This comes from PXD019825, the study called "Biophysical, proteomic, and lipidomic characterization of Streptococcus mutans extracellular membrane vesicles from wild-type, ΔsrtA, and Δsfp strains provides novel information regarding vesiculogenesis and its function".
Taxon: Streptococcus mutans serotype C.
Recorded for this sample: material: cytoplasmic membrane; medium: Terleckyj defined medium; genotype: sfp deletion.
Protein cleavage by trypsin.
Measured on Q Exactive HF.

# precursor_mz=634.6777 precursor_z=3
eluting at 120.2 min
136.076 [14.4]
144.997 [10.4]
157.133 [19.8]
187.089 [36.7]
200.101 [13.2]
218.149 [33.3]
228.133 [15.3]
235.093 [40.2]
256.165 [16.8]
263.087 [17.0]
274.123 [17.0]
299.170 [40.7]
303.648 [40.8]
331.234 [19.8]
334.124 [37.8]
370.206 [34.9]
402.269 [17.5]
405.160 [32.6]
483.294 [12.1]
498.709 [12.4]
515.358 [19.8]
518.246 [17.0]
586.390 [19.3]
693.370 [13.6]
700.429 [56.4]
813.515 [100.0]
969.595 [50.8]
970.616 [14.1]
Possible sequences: {"MMAAIESAQGVLNALAIAK": "almost certain"}
Theoretical neutral mass: 1901.0114 Da; Intensity explained: 71%; Source protein: Citrate lyase subunit beta (citE, A0AAX1K3W3); Residues: 124-142; Species: Streptococcus mutans; Residues the ladder does not order: E6-V11, A18-K19
What each peak is: int. AQ at 200.101 | y2 at 218.149 | int. LN at 228.133 | a2 at 235.093 | int. AAI at 256.165 | b2 at 263.087 | int. MAA at 274.123 | int. LNA at 299.170 | y3 at 331.234 | b3 at 334.124 | int. NALA at 370.206 | y4 at 402.269 | b4 at 405.160 | y5 at 515.358 | b5 at 518.246 | y6 at 586.390 | y7 at 700.429 | y8 at 813.515